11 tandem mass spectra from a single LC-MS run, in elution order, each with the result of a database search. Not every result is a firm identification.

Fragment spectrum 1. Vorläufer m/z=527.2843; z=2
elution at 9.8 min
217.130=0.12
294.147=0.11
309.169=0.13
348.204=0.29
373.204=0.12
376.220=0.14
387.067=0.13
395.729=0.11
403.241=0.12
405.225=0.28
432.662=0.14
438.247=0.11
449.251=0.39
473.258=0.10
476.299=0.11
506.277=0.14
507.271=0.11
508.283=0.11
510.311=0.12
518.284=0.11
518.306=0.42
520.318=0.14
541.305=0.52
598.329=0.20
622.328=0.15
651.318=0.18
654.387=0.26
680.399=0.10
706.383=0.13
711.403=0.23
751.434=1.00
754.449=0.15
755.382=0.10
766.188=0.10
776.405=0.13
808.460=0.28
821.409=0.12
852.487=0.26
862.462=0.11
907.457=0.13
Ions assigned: 541.305 [y5] | 654.387 [y6] | 751.434 [y7] | 376.220 [y7++] | 852.487 [y8] | 907.457 [b9] | 518.284 [p-H2O++] | 518.306 [internal PLHVA]
Likeliest peptide: [Carbamidomethyl]-GSTPLHVASK
Certainty: tentative, 60%

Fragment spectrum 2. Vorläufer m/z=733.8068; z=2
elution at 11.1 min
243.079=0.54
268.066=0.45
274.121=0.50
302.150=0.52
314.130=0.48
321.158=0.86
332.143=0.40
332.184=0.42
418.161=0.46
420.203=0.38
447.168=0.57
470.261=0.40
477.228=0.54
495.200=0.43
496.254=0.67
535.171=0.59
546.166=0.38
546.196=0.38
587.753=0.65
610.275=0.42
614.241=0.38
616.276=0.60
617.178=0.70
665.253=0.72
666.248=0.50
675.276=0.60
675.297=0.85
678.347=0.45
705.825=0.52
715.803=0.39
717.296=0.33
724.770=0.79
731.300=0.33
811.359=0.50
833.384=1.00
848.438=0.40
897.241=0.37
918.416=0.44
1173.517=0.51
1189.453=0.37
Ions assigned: 420.203 [y4] | 477.228 [y5] | 833.384 [y8] | 731.300 [b7] | 675.276 [y13-H2O++]
Likeliest peptide: VC[Carbamidomethyl]ASSEPVC[Carbamidomethyl]GSDAK
Certainty: leaning, 65%

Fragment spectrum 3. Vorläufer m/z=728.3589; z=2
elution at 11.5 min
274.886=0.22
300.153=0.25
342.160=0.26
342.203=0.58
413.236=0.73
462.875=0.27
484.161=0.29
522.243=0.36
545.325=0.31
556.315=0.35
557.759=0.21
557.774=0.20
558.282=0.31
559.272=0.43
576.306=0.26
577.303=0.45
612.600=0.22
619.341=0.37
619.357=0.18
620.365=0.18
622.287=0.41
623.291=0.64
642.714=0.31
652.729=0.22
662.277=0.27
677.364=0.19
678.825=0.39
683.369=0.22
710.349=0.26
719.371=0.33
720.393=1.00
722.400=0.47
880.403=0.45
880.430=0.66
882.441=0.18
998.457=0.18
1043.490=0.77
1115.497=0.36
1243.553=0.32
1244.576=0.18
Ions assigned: 619.357 [y5] | 720.393 [y6] | 880.430 [y7] | 1043.490 [y8] | 522.243 [y8++] | 557.774 [y9++] | 1243.553 [y10] | 622.287 [y10++] | 678.825 [y11++] | 342.203 [b3] | 413.236 [b4] | 576.306 [b5] | 558.282 [b5-H2O] | 719.371 [p-H2O++]
Likeliest peptide: VIEAYC[Carbamidomethyl]TSAK[Carbamidomethyl]TR
Certainty: leaning, 70%

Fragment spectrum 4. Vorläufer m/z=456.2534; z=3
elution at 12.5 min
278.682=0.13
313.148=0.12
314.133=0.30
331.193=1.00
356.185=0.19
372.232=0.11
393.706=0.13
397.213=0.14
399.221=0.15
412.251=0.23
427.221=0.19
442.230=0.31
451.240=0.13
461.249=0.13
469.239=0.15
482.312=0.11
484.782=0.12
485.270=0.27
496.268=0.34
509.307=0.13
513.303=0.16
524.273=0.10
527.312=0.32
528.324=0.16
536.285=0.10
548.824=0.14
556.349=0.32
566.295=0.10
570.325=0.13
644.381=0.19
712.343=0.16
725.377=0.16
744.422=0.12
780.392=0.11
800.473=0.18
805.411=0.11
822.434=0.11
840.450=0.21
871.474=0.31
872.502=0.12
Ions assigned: 331.193 [y3] | 527.312 [y5] | 871.474 [y8] | 484.782 [y9++] | 548.824 [y10++] | 399.221 [b3] | 496.268 [b4] | 712.343 [b6] | 840.450 [b7] | 469.239 [b8++] | 412.251 [y4-H2O] | 509.307 [y5-H2O] | 822.434 [b7-H2O] | 314.133 [internal PSE]
Likeliest peptide: [Formyl]-EIKPSEKPVSPK
Certainty: leaning, 70%

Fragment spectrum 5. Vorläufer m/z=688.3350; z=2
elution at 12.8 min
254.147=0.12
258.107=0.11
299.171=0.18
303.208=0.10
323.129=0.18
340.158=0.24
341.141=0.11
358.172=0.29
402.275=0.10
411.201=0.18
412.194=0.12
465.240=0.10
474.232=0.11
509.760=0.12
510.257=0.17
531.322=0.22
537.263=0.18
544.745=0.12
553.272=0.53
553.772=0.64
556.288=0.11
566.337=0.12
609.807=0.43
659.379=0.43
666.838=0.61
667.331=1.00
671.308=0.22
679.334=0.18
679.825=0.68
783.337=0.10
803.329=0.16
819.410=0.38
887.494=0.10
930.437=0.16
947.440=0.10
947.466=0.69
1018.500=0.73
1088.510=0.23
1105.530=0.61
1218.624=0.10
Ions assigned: 303.208 [y2] | 402.275 [y3] | 531.322 [y4] | 659.379 [y5] | 819.410 [y6] | 947.466 [y7] | 474.232 [y7++] | 1018.500 [y8] | 509.760 [y8++] | 1105.530 [y9] | 553.272 [y9++] | 1218.624 [y10] | 609.807 [y10++] | 358.172 [b3] | 930.437 [y7-NH3] | 465.240 [y7-H2O++] | 1088.510 [y9-NH3] | 340.158 [b3-H2O] | 341.141 [b3-NH3] | 411.201 [b4-H2O] | 679.334 [p-H2O++] | 679.825 [p-NH3++] | 258.107 [internal QE] | 553.772 [y9++ iso1]
Likeliest peptide: [Carbamyl]-NLSAQC[Carbamidomethyl]QEVRK
Certainty: fairly confident, 90%
Chemical formula: C54H94N20O20S
Precursor error: -8.7 ppm
Source protein: Rho guanine nucleotide exchange factor 7 (Arhgef7, O55043)
Order taken from the database: R10-K11

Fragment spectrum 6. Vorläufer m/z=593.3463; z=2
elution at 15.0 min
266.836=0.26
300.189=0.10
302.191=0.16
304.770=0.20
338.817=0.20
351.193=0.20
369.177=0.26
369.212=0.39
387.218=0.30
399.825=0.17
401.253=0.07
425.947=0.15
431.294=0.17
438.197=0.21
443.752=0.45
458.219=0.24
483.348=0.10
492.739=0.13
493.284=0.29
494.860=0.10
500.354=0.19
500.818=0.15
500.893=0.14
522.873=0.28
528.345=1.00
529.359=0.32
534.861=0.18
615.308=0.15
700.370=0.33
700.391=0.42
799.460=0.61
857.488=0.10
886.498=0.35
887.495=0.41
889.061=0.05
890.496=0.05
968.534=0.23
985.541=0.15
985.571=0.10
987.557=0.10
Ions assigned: 431.294 [y3] | 528.345 [y4] | 700.391 [y6] | 799.460 [y7] | 886.498 [y8] | 443.752 [y8++] | 985.571 [y9] | 493.284 [y9++] | 300.189 [b3] | 387.218 [b4] | 968.534 [y9-NH3] | 369.212 [b4-H2O] | 369.177 [internal DPK[Formyl]]
Likeliest peptide: SIVSVGDPK[Formyl]KK
Certainty: tentative, 45%
Not ruled out: SIVSVGDPKK[Formyl]K (doubtful, 35%); SIVSVGDPKKK[Formyl] (doubtful, 10%)
Same sequence; the site is what is uncertain.

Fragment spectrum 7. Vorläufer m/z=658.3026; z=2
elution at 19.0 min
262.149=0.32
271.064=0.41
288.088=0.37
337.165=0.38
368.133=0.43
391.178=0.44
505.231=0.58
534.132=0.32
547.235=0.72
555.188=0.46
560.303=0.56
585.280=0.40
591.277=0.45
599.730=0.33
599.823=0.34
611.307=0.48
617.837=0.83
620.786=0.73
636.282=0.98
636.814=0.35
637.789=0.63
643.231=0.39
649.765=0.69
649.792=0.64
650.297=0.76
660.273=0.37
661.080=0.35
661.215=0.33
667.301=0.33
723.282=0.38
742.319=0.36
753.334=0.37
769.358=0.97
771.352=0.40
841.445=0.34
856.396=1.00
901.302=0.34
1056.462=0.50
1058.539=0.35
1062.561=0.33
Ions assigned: 262.149 [y2] | 769.358 [y6] | 856.396 [y7] | 391.178 [b7++] | 649.792 [p-NH3++] | 650.297 [p-NH3++ iso1]
Likeliest peptide: [Formyl]-RSTSSFSC[Carbamidomethyl]LSR
Certainty: doubtful, 25%
Not ruled out: RST[Formyl]SSFSC[Carbamidomethyl]LSR (doubtful, 5%)
Same sequence; the site is what is uncertain.

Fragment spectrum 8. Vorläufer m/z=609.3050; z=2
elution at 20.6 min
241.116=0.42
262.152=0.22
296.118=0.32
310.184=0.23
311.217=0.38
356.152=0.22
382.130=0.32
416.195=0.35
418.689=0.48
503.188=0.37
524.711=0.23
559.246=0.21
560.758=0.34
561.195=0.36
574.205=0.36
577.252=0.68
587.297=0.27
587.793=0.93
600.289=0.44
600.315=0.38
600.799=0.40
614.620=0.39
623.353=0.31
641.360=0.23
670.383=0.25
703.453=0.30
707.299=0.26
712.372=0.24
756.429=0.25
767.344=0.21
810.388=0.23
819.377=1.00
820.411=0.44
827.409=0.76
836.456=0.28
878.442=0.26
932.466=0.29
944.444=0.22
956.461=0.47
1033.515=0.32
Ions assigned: 262.152 [y2] | 577.252 [y5] | 819.377 [y7] | 932.466 [y8] | 641.360 [b5] | 827.409 [b7] | 956.461 [b8] | 559.246 [y5-H2O] | 623.353 [b5-H2O] | 810.388 [b7-NH3] | 600.289 [p-H2O++] | 600.799 [p-NH3++]
Likeliest peptide: RELLEGEESR
Certainty: leaning, 65%

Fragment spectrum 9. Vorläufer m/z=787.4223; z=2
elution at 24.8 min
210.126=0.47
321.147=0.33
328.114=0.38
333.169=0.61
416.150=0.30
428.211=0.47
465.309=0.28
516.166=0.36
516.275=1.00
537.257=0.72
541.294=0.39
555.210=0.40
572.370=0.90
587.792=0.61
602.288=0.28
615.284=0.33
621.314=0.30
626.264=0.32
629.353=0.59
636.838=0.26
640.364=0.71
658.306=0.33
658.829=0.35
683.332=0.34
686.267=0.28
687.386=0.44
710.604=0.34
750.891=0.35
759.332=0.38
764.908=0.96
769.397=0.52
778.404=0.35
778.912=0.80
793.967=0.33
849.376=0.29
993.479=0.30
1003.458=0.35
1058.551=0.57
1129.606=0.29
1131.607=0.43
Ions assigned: no assignments
Likeliest peptide: no reliable match

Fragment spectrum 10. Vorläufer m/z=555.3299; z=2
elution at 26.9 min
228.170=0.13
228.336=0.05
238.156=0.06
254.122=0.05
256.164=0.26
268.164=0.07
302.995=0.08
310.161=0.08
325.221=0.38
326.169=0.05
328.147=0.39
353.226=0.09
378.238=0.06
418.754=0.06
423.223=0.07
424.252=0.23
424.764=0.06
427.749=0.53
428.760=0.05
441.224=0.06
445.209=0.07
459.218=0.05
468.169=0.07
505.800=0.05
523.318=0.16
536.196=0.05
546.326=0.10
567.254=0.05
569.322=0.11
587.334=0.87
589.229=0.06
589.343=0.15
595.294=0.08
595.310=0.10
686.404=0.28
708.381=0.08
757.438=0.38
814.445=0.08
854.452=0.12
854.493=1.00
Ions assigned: 587.334 [y5] | 686.404 [y6] | 757.438 [y7] | 854.493 [y8] | 427.749 [y8++] | 256.164 [b2] | 424.252 [b4] | 523.318 [b5] | 569.322 [y5-H2O] | 228.170 [a2] | 325.221 [a3] | 546.326 [p-H2O++] | 268.164 [internal VPA] | 326.169 [internal VPE] | 328.147 [internal PET]
Likeliest peptide: K[Formyl]VPAVPETLK
Certainty: tentative, 40%

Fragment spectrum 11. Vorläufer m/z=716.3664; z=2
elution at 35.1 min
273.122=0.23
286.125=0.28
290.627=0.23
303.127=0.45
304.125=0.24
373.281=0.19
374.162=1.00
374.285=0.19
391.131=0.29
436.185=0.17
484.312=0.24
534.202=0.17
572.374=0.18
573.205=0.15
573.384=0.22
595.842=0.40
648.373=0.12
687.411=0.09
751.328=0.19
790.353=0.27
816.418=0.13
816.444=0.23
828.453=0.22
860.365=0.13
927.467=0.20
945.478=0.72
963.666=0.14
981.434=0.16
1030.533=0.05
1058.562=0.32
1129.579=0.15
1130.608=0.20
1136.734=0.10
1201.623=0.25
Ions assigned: 373.281 [y3] | 572.374 [y5] | 687.411 [y6] | 816.444 [y7] | 945.478 [y8] | 1058.562 [y9] | 303.127 [b3] | 374.162 [b4] | 860.365 [b8] | 484.312 [y4-NH3] | 927.467 [y8-H2O]
Likeliest peptide: [Carbamyl]-STAALEEDAQILK
Certainty: fairly confident, 90%
Chemical formula: C60H102N16O24
Precursor error: -4.9 ppm
Order taken from the database: S1-A3, A9-Q10, I11-K13

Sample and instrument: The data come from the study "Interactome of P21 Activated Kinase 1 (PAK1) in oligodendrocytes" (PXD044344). Species: Rattus norvegicus. The sample: material: primary oligodendrocyte culture cells; treatment: anti-PAK1 immunoprecipitation; time: 4 days in vitro; extract: PAK1 immunoprecipitate, in-gel trypsin digest. Protease for the digest: trypsin. Instrument: timsTOF Pro.